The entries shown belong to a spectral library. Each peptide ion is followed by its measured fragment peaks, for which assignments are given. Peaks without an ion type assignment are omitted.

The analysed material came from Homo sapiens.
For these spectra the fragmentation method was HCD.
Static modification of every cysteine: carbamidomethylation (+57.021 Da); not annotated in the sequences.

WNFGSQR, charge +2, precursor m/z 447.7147
[708.344, 51] [y(6)]  [691.317, 32] [y(6)-17]  [690.332, 2] [y(6)-18]  [594.301, 88] [y(5)]
[577.275, 7] [y(5)-17]  [576.291, 4] [y(5)-18]  [430.206, 8] [y(4)-17]  [429.222, 6] [y(4)-18]
[390.210, 16] [y(3)]  [373.183, 4] [y(3)-17]  [303.178, 8] [y(2)]  [301.130, 13] [b(2)]
[286.151, 12] [y(2)-17]  [284.104, 59] [b(2)-17]  [216.099, 3] [internal-SQ]  [205.098, 3] [internal-FG]
[175.119, 27] [y(1)]  [159.092, 100] [imm W]  [158.093, 5] [y(1)-17]  [120.081, 35] [imm F]
Conf.: 99%

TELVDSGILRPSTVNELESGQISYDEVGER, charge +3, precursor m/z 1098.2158
[1581.740, 7] [y(14)]  [1475.733, 19] [y(27)^2+i]  [1475.228, 8] [y(27)^2]  [1469.812, 5] [b(14)+i]
[1468.811, 5] [b(14)]  [1451.642, 5] [y(13)-17]  [1426.194, 38] [y(26)^2+i]  [1425.693, 17] [y(26)^2]
[1368.683, 26] [y(25)^2+i]  [1368.180, 13] [y(25)^2]  [1339.615, 40] [y(12)]  [1324.669, 9] [y(24)^2]
[1322.599, 5] [y(12)-17]  [1252.580, 33] [y(11)]  [1239.604, 10] [y(22)^2]  [1195.557, 12] [y(10)]
[1183.064, 5] [y(21)^2]  [1178.534, 5] [y(10)-17]  [1084.601, 48] [b(10)]  [1067.499, 47] [y(9)]
[954.417, 100] [y(8)]  [867.385, 28] [y(7)]  [856.444, 8] [b(16)^2]  [704.321, 16] [y(6)]
[628.290, 7] [internal-PSTVNE]  [589.295, 24] [y(5)]  [460.252, 14] [y(4)]  [443.251, 7] [b(4)]
[361.184, 20] [y(3)]  [357.177, 5] [internal-NEL]  [344.182, 42] [b(3)]  [273.120, 7] [internal-SGQ]
[244.093, 6] [internal-NE]  [243.134, 8] [internal-EL]  [231.098, 59] [b(2)]  [213.160, 5] [internal-LV]
[203.103, 17] [a(2)]  [186.087, 5] [internal-GQ]  [185.165, 5] [internal-LV-28]  [175.119, 16] [y(1)]
[101.071, 5] [imm Q]
Conf.: 99%